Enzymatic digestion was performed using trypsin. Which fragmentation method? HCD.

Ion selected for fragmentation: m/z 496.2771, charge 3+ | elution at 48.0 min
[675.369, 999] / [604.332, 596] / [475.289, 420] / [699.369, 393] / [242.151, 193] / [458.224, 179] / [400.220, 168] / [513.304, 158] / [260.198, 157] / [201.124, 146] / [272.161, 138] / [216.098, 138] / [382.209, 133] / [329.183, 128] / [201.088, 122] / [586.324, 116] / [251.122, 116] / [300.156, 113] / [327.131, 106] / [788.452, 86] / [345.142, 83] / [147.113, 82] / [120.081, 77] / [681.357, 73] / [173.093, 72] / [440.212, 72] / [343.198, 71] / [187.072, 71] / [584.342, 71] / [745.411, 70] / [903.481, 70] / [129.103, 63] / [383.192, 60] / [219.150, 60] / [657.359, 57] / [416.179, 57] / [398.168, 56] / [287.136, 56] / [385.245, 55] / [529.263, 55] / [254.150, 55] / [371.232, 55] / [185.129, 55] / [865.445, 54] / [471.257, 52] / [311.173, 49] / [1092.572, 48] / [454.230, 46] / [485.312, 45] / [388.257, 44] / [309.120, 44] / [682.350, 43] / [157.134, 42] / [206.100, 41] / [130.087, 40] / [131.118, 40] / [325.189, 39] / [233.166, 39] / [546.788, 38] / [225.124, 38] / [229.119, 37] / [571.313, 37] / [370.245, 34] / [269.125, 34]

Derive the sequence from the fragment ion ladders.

In neutral form, the 3+ precursor at m/z 496.2771 has a mass of 1485.809 Da.

y series, C-terminal end first, starting from the mass of water plus a proton (19.018):
y1 147.113: +128.095 = K
y2 260.198: +113.085 = L/I
y3 388.257: +128.059 = Q
y4 475.289: +87.032 = S
y5 604.332: +129.043 = possibly E
y6 675.369: +71.037 = A
y7 788.452: +113.083 = L/I
y8 903.481: +115.029 = D
Step from the final y ion to the whole peptide (MH+): 583.34 = a gap, left open

Take a proton (1.007) as the start and read the b series from the N-terminus:
b2 242.151: +241.144 = a gap consistent with L/I + Q
b3 329.183: +87.032 = S
b4 400.220: +71.037 = A
b5 513.304: +113.084 = L/I
b6 584.342: +71.038 = A
b7 699.369: +115.027 = D

What the steps support is (241.144 Da)SALADLA(129.043 Da)SQLK; they leave the rest open. Any L could be I.

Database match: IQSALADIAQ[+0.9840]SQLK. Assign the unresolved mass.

241.144 = IQ (calculated 241.143)
129.043 = Q[+0.9840] (calculated 129.043)
Peptide mass: 1485.804 Da (calculated).

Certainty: confident, 99%
Peak labels: 129.103 is y(1)-H2O+ | 130.087 is y(1)-NH3+ | 147.113 is y(1)+ | 157.134 is internal AL-CO | 173.093 is internal AQ[+0.9840]-CO | 185.129 is internal AL | 187.072 is internal AD | 201.088 is internal AQ[+0.9840] | 201.124 is internal DI-CO | 216.098 is internal QS | 225.124 is b(2)-NH3+ | 229.119 is internal DI | 242.151 is b(2)+ | 254.150 is internal SAL-H2O | 260.198 is y(2)+ | 269.125 is internal QSA-H2O | 272.161 is internal SAL | 287.136 is internal QSA | 300.156 is internal LAD | 311.173 is b(3)-H2O+ | 327.131 is internal Q[+0.9840]SQ-H2O | 329.183 is b(3)+ | 343.198 is internal SALA | 345.142 is internal Q[+0.9840]SQ | 370.245 is y(3)-H2O+ | 371.232 is y(3)-NH3+ | 382.209 is b(4)-H2O+ | 383.192 is b(4)-NH3+ | 388.257 is y(3)+ | 400.220 is b(4)+ | 416.179 is internal AQ[+0.9840]SQ | 458.224 is internal Q[+0.9840]SQL | 475.289 is y(4)+ | 485.312 is a(5)+ | 513.304 is b(5)+ | 571.313 is y(11)-NH3++ | 584.342 is b(6)+ | 586.324 is y(5)-H2O+ | 604.332 is y(5)+ | 657.359 is y(6)-H2O+ | 675.369 is y(6)+ | 681.357 is b(7)-H2O+ | 699.369 is b(7)+ | 788.452 is y(7)+ | 903.481 is y(8)+